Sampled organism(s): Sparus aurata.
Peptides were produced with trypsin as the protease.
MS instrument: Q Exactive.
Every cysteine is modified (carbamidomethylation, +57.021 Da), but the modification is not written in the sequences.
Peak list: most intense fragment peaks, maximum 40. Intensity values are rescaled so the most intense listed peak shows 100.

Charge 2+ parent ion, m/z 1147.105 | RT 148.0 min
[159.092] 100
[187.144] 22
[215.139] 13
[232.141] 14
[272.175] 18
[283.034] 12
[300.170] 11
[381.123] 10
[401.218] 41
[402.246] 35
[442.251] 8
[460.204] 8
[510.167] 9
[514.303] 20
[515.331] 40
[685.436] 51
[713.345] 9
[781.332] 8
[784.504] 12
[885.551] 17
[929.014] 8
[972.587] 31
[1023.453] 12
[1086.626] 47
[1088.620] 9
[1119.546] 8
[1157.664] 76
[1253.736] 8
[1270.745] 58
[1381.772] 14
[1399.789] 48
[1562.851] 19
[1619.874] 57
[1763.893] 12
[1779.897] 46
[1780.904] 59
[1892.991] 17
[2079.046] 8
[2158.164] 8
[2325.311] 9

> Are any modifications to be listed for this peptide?
No, there is none to report.

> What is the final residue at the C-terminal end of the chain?
Arginine, symbol R.

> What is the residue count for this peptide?
21 residues long.

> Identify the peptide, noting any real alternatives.
TLWLCGYELANSTVGILGLGR
Conf.: 0.99

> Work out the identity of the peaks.
232.141 -> y2; 402.246 -> y4; 515.331 -> y5; 685.436 -> y7; 784.504 -> y8; 885.551 -> y9; 972.587 -> y10; 1086.626 -> y11; 1157.664 -> y12; 1270.745 -> y13; 1399.789 -> y14; 1562.851 -> y15; 1619.874 -> y16; 1779.897 -> y17; 1892.991 -> y18; 215.139 -> b2; 401.218 -> b3; 514.303 -> b4; 1023.453 -> b8; 1381.772 -> y14-H2O; 713.345 -> b6-H2O; 187.144 -> a2; 272.175 -> int. LW-CO; 300.170 -> int. LW; 381.123 -> int. CGY; 460.204 -> int. WLC; 510.167 -> int. CGYE; 159.092 -> Imm-W; 1780.904 -> y17 M+1

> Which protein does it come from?
Glyoxylate reductase/hydroxypyruvate reductase (grhprb, A0A671UDP4), residues 174 to 194.

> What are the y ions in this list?
y2, y4, y5, y7, y8, y9, y10, y11, y12, y13, y14, y15, y16, y17 and y18.

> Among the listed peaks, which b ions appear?
b2, b3, b4 and b8.

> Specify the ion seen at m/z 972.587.
mz=972.587; ion=y10; description=the last 10 residues (STVGILGLGR), charge 1+